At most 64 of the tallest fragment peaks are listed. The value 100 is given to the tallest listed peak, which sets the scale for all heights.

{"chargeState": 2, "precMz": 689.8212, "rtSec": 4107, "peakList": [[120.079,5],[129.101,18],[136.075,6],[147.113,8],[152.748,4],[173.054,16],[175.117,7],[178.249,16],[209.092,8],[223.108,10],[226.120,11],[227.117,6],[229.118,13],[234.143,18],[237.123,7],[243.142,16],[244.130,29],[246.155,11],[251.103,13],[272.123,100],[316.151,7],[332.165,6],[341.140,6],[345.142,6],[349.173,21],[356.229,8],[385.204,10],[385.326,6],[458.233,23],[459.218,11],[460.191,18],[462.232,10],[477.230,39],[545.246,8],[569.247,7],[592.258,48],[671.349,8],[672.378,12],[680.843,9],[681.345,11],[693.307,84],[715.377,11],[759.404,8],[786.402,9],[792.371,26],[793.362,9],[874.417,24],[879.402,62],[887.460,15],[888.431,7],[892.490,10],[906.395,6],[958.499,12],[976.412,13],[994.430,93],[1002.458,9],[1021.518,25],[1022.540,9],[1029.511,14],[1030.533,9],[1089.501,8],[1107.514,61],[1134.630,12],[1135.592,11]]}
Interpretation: DGVLDSVTDQDSK
Confidence: near certain
Cleavages seen: 11 of 12
Fragment ions:
| m/z | ion |
|---|---|
| 129.101 | y1-H2O |
| 147.113 | y1 |
| 173.054 | b2 |
| 229.118 | internal-LD |
| 234.143 | y2 |
| 244.130 | a3 |
| 272.123 | b3 |
| 316.151 | internal-LDS |
| 345.142 | internal-TDQ |
| 349.173 | y3 |
| 385.204 | b4 |
| 459.218 | y4-H2O |
| 477.230 | y4 |
| 592.258 | y5 |
| 693.307 | y6 |
| 792.371 | y7 |
| 879.402 | y8 |
| 976.412 | y9-H2O |
| 994.430 | y9 |
| 1089.501 | y10-H2O |
| 1107.514 | y10 |

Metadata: Protein cleavage by trypsin. Tandem mass spectra were obtained by HCD.